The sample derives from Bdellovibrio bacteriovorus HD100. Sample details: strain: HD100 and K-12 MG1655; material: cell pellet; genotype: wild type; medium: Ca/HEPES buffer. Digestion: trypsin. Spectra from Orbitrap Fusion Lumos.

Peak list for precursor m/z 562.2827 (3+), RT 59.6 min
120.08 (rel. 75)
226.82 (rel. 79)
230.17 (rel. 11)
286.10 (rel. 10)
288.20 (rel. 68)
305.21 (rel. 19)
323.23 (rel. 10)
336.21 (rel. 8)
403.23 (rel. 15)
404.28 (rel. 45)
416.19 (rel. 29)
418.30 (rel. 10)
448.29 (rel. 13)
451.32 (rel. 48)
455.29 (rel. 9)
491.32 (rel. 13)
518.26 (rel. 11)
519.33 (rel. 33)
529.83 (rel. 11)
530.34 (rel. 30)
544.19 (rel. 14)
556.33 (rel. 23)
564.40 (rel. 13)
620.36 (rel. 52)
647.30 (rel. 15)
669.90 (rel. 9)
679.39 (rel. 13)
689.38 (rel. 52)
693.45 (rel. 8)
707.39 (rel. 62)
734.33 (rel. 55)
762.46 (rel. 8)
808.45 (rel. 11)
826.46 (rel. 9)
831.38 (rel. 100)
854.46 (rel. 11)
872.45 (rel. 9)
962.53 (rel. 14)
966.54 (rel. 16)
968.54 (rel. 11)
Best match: (+304.21)-VSESFPSEDDLR, 99%
PTMs: a TMTpro tag on the N-terminus
Formula: C66[13C]7H114N16[15N]2O27
Monoisotopic mass: 1683.8276 Da
Error: -0.8 ppm
Intensity explained: 62%
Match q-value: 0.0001
Measured neutral mass: 1683.826 Da
Peak assignments:
- 120.08: Imm-F
- 288.20: y2
- 305.21: cleaved tag
- 403.23: y3
- 404.28: b1
- 416.19: y7++
- 491.32: b2
- 518.26: y4
- 544.19: PSEDD internal
- 620.36: b3
- 647.30: y5
- 679.39: a4
- 689.38: b4-H2O
- 707.39: b4
- 734.33: y6
- 826.46: a5
- 831.38: y7
- 854.46: b5